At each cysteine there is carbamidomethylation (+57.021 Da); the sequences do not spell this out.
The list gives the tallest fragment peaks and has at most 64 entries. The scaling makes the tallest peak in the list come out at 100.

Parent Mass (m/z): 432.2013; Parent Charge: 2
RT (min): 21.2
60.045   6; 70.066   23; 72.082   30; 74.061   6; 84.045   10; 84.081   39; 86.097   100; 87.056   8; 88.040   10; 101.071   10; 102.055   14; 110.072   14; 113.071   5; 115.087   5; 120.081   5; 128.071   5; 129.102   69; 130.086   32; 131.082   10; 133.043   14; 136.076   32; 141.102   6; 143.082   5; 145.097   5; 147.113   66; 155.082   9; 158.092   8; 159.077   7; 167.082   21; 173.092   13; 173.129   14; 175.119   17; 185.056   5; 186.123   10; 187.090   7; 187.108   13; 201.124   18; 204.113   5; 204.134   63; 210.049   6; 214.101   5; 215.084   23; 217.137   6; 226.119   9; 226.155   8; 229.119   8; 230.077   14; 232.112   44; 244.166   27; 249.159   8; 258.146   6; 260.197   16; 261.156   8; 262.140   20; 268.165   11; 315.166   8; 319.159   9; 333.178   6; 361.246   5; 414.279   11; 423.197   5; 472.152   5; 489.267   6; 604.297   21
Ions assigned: imm V (72.08), imm K-NH3 (84.08), imm L/I (86.10), imm N (87.06), imm D (88.04), y1-H2O (129.10), y1-NH3 (130.09), a1 (133.04), y1 (147.11), a2 (232.11), y2 (262.14), precursor-H2O++ (423.20), b4-NH3 (472.15), y4 (489.27), y5 (604.30)
Candidate peptides:
1) CVDNLDK 80%
2) QMDDLNK 10%

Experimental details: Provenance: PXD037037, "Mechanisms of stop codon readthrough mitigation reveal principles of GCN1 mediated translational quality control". The study's record names Caenorhabditis elegans and Homo sapiens. Proteins were digested with trypsin. Instrument: Q Exactive HF; fragmentation: HCD.